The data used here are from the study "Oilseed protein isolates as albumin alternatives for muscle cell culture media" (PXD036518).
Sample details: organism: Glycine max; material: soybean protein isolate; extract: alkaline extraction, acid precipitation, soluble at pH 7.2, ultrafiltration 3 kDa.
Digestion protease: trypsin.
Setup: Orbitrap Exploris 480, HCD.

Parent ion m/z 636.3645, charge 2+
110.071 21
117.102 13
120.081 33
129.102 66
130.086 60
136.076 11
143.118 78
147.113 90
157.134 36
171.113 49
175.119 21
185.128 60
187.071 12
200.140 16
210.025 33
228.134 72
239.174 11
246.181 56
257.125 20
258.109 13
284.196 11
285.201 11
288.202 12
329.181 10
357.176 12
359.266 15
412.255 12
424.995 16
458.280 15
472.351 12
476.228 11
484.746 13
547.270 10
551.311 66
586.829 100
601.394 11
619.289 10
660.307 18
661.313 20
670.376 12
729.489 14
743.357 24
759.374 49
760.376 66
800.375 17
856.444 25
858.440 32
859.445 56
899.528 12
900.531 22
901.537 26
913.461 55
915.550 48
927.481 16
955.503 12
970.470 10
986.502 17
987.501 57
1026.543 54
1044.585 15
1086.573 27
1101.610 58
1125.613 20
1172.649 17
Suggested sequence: VAGEGEKEIIVK [99%]
Modified residues: none | Molecular formula: C56H98N14O19 | Cleavages seen: 10 of 11 | Organism: Glycine max | Neutral mass: 1270.714 Da
What each peak is: y1-H2O+ 129.102 | y1-NH3+ 130.086 | a2+ 143.118 | y1+ 147.113 | b2+ 171.113 | internal-GE 187.071 | a3+ 200.140 | b3+ 228.134 | y2+ 246.181 | internal-AGE 258.109 | a4+ 329.181 | b4+ 357.176 | y3+ 359.266 | y8++ 458.280 | y4+ 472.351 | y10++ 551.311 | y11++ 586.829 | y5+ 601.394 | y6+ 729.489 | b8+ 800.375 | b9+ 913.461 | y8+ 915.550 | b10+ 1026.543 | y9+ 1044.585 | y10+ 1101.610 | b11+ 1125.613 | y11+ 1172.649